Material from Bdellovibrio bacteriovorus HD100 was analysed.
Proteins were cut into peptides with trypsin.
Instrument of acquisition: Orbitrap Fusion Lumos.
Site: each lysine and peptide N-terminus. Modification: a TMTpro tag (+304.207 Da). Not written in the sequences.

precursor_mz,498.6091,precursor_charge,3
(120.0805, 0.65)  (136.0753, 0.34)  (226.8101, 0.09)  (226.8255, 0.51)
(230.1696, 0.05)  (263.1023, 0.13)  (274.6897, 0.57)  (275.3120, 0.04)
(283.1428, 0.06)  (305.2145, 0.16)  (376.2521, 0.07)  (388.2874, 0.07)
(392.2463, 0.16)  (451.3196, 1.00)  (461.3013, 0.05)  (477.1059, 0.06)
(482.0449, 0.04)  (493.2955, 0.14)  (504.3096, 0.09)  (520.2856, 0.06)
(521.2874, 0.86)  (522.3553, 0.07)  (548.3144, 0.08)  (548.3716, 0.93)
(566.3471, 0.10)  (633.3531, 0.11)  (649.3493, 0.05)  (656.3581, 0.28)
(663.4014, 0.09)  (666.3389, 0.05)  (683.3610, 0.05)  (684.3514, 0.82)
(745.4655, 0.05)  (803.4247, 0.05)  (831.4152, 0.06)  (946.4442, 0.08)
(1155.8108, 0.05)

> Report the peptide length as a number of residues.
The peptide is 7 residues long.

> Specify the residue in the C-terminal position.
Residue: lysine (K).

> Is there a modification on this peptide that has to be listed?
Negative.

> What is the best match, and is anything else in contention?
SEYFDPK, 99%

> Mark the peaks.
451.3196 y1, 548.3716 y2, 274.6897 y2++, 663.4014 y3, 392.2463 b1, 521.2874 b2, 684.3514 b3, 831.4152 b4, 946.4442 b5, 666.3389 b3-H2O, 493.2955 a2, 656.3581 a3, 803.4247 a4, 263.1023 FD internal, 120.0805 immonium F, 136.0753 immonium Y, 305.2145 whole tag

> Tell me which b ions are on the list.
b1, b2, b3, b4 and b5.

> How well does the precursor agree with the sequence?
Calculated m/z 498.6092 implies an error of -0.3 ppm.